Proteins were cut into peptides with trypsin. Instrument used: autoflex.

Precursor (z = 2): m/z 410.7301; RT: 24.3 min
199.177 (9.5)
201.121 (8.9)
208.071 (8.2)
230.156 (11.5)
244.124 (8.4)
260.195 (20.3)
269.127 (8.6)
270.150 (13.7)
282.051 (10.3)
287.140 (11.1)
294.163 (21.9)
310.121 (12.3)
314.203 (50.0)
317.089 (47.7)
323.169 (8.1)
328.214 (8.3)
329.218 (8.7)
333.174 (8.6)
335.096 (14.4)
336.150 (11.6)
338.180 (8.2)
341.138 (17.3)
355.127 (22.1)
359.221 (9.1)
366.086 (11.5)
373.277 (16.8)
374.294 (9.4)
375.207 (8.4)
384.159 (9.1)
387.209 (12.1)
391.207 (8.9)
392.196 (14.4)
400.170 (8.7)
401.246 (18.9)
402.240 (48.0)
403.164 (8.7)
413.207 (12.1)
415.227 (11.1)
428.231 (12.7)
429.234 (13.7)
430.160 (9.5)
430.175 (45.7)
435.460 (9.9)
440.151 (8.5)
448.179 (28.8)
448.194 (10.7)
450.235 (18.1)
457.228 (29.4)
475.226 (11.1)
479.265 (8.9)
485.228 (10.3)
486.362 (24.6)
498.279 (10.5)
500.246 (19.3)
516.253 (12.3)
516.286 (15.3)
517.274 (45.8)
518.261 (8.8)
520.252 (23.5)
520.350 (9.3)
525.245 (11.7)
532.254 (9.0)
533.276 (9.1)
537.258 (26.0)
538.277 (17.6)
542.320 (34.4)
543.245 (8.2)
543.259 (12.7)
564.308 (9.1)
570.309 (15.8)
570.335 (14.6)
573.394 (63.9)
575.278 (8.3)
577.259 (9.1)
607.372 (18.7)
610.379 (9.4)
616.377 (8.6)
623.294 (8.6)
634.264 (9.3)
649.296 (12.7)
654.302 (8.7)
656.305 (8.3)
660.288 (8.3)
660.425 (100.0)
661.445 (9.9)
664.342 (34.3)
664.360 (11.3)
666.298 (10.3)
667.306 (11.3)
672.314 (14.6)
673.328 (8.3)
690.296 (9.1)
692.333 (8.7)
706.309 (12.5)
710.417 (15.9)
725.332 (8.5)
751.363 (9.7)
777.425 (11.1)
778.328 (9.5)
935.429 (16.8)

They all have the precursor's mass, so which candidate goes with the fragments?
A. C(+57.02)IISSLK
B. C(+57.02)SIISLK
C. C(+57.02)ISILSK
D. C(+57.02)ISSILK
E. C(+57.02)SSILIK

It is E, C(+57.02)SSILIK.

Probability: 0.99
Fragment assignments: y6 (660.425); y5 (573.394); int SIL (314.203); b3-H2O (317.089); b4-H2O (430.175); b4 (448.179); y4 (486.362); y2 (260.195); y3 (373.277); b3 (335.096); b5-H2O (543.259)